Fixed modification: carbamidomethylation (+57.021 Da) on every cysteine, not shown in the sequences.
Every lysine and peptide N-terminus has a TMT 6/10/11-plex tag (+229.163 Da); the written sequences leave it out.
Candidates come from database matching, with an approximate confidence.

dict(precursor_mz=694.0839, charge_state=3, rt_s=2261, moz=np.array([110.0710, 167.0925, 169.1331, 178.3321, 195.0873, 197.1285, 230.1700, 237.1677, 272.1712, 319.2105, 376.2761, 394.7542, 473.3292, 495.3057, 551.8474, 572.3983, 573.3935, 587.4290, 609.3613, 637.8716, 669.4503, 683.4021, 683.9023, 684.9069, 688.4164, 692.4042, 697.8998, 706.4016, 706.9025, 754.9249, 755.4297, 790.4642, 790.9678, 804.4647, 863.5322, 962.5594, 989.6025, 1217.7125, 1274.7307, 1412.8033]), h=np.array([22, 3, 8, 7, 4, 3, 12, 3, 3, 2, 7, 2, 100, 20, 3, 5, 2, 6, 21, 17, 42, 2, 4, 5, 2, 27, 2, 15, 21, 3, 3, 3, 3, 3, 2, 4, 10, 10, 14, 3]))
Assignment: KISSDLDGHPVPK
Estimated confidence: 0.99
Modifications: only the fixed ones
Chemical formula: C85[13C]12H161N20[15N]3O26
Mass error: +0.1 ppm
Share of listed intensity explained: 83%
Cleavages seen: 9 of 12
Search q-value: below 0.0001
Residues whose order the peaks leave open: I2-D5
Interpreted peaks: 110.0710 = immonium H | 167.0925 = GH-CO internal | 169.1331 = PV-CO internal | 195.0873 = GH internal | 197.1285 = PV internal | 230.1700 = cleaved tag | 237.1677 = y2^2+ | 376.2761 = y1 | 473.3292 = y2 | 495.3057 = b5^2+ | 551.8474 = b6^2+ | 572.3983 = y3 | 587.4290 = b1 | 609.3613 = b7^2+ | 637.8716 = b8^2+ | 669.4503 = y4 | 706.4016 = b9^2+ | 706.9025 = b9^2+ iso1 | 754.9249 = b10^2+ | 755.4297 = b10^2+ iso1 | 804.4647 = b11^2+ | 863.5322 = y6 | 989.6025 = b5 | 1217.7125 = b7 | 1274.7307 = b8

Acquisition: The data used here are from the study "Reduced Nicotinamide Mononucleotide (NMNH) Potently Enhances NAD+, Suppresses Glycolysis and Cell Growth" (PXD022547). In terms of species, the sample is from Homo sapiens. Sample conditions: material: cultured cells. Protease for the digest: trypsin. The instrument was Orbitrap Fusion Lumos, and the fragmentation method was HCD.